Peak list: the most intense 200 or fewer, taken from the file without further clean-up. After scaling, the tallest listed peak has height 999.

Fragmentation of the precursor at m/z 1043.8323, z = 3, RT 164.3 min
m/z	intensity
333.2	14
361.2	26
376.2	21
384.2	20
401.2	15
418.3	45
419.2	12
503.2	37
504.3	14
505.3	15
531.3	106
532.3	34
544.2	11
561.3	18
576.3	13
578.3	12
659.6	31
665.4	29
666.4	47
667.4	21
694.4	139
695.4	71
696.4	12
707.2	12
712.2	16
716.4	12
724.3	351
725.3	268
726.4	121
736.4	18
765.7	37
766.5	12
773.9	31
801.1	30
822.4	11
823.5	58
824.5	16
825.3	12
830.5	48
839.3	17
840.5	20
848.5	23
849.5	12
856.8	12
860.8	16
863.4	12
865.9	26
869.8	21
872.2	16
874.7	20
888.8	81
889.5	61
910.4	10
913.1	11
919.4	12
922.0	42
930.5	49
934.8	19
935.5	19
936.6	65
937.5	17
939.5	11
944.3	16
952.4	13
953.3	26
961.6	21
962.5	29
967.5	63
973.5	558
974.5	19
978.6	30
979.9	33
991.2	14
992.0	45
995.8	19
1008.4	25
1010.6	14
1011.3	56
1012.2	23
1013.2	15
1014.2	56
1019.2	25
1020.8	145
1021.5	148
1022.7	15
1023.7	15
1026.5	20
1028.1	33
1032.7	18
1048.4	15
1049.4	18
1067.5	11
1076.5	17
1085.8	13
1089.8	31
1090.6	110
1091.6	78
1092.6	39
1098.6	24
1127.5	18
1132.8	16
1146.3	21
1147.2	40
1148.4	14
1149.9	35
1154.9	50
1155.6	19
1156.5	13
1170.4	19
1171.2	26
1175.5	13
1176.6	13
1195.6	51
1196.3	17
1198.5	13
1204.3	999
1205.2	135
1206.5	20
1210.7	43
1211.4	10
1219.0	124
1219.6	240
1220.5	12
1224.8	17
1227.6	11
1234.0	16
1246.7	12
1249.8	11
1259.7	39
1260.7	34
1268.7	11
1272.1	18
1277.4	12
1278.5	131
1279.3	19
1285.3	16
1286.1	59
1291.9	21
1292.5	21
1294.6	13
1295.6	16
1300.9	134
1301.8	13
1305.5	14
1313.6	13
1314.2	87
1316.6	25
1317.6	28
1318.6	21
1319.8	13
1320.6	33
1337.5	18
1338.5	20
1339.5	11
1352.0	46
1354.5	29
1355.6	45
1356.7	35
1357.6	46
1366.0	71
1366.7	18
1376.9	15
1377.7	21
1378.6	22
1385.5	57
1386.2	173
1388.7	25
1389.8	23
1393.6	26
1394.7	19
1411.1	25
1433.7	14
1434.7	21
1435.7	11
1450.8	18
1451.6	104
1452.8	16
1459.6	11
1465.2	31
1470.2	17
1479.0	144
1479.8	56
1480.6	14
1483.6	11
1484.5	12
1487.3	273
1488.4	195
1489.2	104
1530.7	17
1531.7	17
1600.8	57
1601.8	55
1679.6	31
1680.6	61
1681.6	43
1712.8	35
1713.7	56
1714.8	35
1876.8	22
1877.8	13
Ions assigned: y5 at 724.3, y16^2 at 1020.8, b4 at 694.4, y20^2 at 1219.0, b8 at 1090.6, b3 at 531.3, b14^2 at 888.8, b8 isotope at 1091.6, b4 isotope at 695.4, b6-H2O at 830.5, y15^2 at 992.0, b2 at 418.3, a3 at 503.2, b3 isotope at 532.3, y13 at 1679.6, y10 at 1354.5, b1 at 361.2, b6 at 848.5, b7 at 961.6, b18^2 at 1146.3, y3-NH3 at 384.2, b2 isotope at 419.2, b6 isotope at 849.5
Sequence: [TMT6plex]-MGLYPGLEGFRPVEQC[Carbamidomethyl]NLDYC[Carbamidomethyl]PER
Reliability: very high, 99%
Elemental formula: C134[13C]4H210N35[15N]O41S3
Theoretical neutral mass: 3128.4721 Da
Share of listed intensity explained: 17%
Backbone bonds with an ion: 12 of 23
Protein match: Alpha-ketoglutarate-dependent dioxygenase alkB homolog 4 (ALKBH4, Q9NXW9)
Residues: 139-162
Taxon: Homo sapiens
Stretches of unproven order: P5-G6, F10-R11, P12-E14, Q15-L18, Y20-R24

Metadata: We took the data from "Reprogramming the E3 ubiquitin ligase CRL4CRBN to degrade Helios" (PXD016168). The sample originates from Homo sapiens. Sample details: run type: fraction series; strain: Jurkat; material: cells; health: T-cell acute lymphoblastic leukemia cell line; time: 4 hours; tmt channels: vehicle (DMSO) x3, ALV1 1 µM, ALV2 1 µM; fraction: 5. Proteolysis was carried out with trypsin. Note that the data were acquired on Orbitrap Fusion Lumos with CID fragmentation. Fragment masses are of low resolution, good to about 0.5 m/z.